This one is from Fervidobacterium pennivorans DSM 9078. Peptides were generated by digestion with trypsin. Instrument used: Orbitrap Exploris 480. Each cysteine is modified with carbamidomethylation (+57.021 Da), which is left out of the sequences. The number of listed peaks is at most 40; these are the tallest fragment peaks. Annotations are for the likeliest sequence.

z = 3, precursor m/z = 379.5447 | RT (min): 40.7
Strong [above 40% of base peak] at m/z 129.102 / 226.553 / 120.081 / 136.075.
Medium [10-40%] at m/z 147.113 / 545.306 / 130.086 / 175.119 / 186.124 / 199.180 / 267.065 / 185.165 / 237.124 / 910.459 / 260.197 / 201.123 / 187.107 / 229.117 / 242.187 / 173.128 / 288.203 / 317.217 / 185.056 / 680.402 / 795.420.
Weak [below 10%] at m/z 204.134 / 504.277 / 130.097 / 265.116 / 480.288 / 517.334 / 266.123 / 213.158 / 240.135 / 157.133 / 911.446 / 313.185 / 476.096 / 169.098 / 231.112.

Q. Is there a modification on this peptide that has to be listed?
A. None to report.

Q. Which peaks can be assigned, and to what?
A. 129.102 = y1-H2O | 130.086 = y1-NH3 | 136.075 = Imm-Y | 147.113 = y1 | 199.180 = a2 | 242.187 = y2-H2O | 260.197 = y2 | 517.334 = y4 | 680.402 = y5 | 795.420 = y6 | 910.459 = y7

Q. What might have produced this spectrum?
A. LLDDYEKIK
P(correct): 0.99
Not ruled out: none

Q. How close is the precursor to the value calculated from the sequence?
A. The m/z should be 379.5448 in theory, so the error is -0.2 ppm.

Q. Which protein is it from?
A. DUF4895 domain-containing protein (Ferpe_1856, H9UEG3), residues 251 to 259.

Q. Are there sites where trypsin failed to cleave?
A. missed=1; after K7.

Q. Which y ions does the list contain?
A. y1, y2, y4, y5, y6 and y7.